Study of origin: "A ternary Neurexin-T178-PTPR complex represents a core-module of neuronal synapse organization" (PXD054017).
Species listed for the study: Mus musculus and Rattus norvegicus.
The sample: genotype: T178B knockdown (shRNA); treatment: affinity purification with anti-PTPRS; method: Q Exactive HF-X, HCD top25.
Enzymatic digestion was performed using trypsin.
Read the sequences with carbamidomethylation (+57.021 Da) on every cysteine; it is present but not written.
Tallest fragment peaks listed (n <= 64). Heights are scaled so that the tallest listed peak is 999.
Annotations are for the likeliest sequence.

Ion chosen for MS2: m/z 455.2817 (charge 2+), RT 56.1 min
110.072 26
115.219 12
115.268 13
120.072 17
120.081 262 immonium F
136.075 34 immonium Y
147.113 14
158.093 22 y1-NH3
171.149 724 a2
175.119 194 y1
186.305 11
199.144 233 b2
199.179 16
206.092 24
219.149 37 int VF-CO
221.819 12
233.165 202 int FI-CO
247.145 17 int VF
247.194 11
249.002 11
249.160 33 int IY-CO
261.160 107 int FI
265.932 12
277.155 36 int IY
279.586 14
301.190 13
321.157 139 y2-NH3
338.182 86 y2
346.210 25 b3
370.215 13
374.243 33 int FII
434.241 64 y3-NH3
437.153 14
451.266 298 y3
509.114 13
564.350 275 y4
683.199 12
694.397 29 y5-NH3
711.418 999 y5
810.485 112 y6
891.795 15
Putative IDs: {"VVFIIYR": 0.99}
PTMs: none | Elemental formula: C46H72N10O9 | Theoretical neutral mass: 908.5484 Da | Bond coverage: 6 of 6 | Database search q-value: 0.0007 | Order not shown by the fragments: none